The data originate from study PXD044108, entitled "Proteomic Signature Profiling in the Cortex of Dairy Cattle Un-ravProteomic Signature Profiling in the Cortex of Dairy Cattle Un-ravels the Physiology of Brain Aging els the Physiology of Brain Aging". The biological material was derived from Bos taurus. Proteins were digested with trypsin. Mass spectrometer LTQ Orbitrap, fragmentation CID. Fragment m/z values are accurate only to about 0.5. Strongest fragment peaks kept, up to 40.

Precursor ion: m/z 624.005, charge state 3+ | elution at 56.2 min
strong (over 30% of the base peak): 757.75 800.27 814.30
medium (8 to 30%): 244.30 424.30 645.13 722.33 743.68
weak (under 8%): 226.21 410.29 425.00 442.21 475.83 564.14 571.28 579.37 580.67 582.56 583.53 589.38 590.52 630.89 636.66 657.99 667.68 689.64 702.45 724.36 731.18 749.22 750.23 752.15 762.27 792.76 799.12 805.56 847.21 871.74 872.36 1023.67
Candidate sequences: {"GGPRPRPEPSQEPGALPK": "probable"}
Calculated monoisotopic mass: 1868.9857 Da
Bond coverage: 6 of 17
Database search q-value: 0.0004
From protein: Bassoon presynaptic cytomatrix protein (BSN, E1BMN9)
Species: Bos taurus
Order not fixed by the main ion series: G1-R4, P5-E8, P9-E12, P13-G14, P17-K18
Explained peaks: 814.30 -> b16++, 757.75 -> b15++, 645.13 -> b12++, 722.33 -> b14++, 244.30 -> y2+, 424.30 -> b8++, 226.21 -> y2-H2O+, 582.56 -> y6+, 410.29 -> y4-H2O+, 1023.67 -> y10+, 752.15 -> y14++, 583.53 -> y6+ 13C